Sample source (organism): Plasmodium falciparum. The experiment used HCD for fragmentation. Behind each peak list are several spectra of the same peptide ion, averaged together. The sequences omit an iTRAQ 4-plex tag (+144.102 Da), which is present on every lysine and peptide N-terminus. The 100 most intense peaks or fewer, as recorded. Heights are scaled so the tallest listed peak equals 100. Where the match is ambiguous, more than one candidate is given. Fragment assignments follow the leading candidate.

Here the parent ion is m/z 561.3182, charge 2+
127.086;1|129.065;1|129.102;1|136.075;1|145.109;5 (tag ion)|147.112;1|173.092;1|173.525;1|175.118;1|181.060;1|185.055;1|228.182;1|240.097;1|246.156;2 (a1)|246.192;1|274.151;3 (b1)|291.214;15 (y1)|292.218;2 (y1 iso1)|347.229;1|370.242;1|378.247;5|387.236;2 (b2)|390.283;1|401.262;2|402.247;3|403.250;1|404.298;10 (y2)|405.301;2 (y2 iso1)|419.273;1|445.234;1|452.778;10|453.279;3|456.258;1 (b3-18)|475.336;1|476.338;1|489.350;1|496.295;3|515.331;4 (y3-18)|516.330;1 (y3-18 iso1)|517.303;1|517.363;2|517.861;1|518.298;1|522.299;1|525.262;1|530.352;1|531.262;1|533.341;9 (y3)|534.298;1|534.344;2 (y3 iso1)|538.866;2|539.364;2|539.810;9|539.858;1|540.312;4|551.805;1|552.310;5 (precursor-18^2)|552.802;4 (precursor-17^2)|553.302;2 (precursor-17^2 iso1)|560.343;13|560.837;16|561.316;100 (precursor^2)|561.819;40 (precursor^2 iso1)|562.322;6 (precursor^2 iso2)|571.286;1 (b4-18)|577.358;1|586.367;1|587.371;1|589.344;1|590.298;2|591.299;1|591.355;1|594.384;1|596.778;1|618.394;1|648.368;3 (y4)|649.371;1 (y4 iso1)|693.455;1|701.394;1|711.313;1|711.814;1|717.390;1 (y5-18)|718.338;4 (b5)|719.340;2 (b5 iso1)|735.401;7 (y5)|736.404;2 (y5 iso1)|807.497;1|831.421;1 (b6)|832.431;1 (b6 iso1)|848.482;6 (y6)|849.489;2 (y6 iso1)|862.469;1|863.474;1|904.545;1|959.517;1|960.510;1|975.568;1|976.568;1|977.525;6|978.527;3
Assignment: EISDEIK, 0.99
Modifications: only the fixed ones
Cleavages seen: 6 of 6